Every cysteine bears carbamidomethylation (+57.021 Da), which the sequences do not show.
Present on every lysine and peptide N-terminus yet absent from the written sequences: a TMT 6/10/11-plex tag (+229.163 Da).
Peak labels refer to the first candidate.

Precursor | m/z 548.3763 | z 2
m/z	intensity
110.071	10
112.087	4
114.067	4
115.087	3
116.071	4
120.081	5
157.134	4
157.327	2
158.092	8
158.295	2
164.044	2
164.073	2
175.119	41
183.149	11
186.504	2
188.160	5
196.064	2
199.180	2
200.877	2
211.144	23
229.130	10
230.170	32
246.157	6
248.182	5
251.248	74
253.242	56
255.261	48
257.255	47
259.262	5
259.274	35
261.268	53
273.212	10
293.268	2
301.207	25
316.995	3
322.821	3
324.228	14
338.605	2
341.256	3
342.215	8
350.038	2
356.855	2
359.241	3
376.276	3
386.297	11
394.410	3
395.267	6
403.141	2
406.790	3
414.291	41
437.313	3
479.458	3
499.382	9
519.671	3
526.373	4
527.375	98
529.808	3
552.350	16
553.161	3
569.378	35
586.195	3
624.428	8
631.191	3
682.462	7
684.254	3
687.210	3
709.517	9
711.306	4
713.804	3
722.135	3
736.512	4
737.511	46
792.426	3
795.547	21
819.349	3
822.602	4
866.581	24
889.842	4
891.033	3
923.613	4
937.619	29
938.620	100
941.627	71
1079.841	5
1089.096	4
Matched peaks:
- y1 +R, 175.119
- y2 +A, 246.157
- y3 +L, 359.241
- y5 +PL, 569.378
- y6 +L, 682.462
- y7 +L, 795.547
- b1 +A, 301.207
- b2 +L, 414.291
- b3 +L, 527.375
- b4 +P, 624.428
- b5 +L, 737.511
- y1-NH3, 158.092
- y2-NH3, 229.130
- y3-NH3, 342.215
- y5-NH3, 552.350
- a1, 273.212
- a2, 386.297
- a3, 499.382
- a5, 709.517
- int(LLP), 324.228
- int(PLLA), 395.267
- int(LLPL), 437.313
- imm. R-NH3, 112.087
- whole tag, 230.170
ID: ALLPLLAR (0.99)
Formula: C49[13C]4H95N12[15N]O11 | Calculated monoisotopic mass: 1094.7379 Da | Intensity explained: 39% | Cleavages seen: 7 of 7 | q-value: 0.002 | Protein: Acyl-coenzyme A oxidase (MGAL_10B014494, A0A8B6F498) | Taxon: Mytilus galloprovincialis | Measured neutral mass: 1094.738 Da

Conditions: Material from Mytilus galloprovincialis was analysed. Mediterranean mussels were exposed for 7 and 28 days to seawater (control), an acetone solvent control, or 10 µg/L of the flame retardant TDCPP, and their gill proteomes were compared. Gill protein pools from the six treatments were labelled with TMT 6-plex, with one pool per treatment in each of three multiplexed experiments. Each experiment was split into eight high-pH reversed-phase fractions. The sample: run type: fraction series; material: gills; mixed conditions: control, solvent control (acetone) and TDCPP 10 µg/L at 7 and 28 days; extract: high pH reversed-phase peptide fraction; fraction: fraction 8. The proteins had been digested by trypsin. Spectra were acquired on LTQ Orbitrap Elite.